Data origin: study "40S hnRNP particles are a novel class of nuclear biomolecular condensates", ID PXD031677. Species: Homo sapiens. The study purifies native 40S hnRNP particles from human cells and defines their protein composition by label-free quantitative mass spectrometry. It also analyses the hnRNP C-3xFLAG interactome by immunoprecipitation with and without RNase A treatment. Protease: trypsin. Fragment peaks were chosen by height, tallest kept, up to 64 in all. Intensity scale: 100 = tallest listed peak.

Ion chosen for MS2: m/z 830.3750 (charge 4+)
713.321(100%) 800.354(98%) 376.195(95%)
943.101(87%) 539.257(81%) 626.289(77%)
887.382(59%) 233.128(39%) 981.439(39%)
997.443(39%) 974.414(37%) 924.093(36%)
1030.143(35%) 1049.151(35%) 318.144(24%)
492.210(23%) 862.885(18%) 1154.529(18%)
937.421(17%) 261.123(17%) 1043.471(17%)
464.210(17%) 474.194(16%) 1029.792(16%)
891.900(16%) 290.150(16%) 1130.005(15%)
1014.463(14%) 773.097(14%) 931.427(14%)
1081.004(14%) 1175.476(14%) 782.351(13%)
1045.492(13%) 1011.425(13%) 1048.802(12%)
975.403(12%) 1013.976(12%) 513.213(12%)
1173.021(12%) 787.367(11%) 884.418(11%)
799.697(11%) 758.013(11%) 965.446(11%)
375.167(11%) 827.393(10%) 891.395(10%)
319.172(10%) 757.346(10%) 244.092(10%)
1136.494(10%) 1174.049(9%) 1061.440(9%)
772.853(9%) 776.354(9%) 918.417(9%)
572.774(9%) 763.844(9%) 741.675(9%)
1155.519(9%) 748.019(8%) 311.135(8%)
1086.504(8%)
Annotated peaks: y5-H2O^2 at 261.12; b4-H2O at 311.14; int GPY at 318.14; y3 at 319.17; int GPYG at 375.17; y4 at 376.20; b5-H2O at 474.19; b5 at 492.21; y5 at 539.26; y6 at 626.29; y7 at 713.32; y8-H2O at 782.35; y8 at 800.35; y9 at 887.38; y28^3 at 924.09; y29^3 at 943.10; y10 at 974.41; y20^2 at 981.44; y30^3 at 997.44; b11 at 1011.43; y31^3 at 1029.79; y21^2 at 1045.49; y32^3 at 1048.80; y11 at 1061.44; y22^2 at 1081.00; y23^2 at 1154.53; b24^2 at 1173.02
Assignment: SSGPYGGGGQYFAKPQNQGGYGVSSSSSSYGSGR
Posterior probability: 99%
Modified residues: none
Formula: C141H204N42O52
Theoretical neutral mass: 3317.4610 Da
Share of listed intensity explained: 66%
Bond coverage: 18 of 33
Protein match: Heterogeneous nuclear ribonucleoprotein A1-like 2 (HNRNPA1L2, Q32P51)
Organism: Homo sapiens
Neutral mass: 3317.471 Da
Order taken from the database: G7-Y11, P15-V23, S32-R34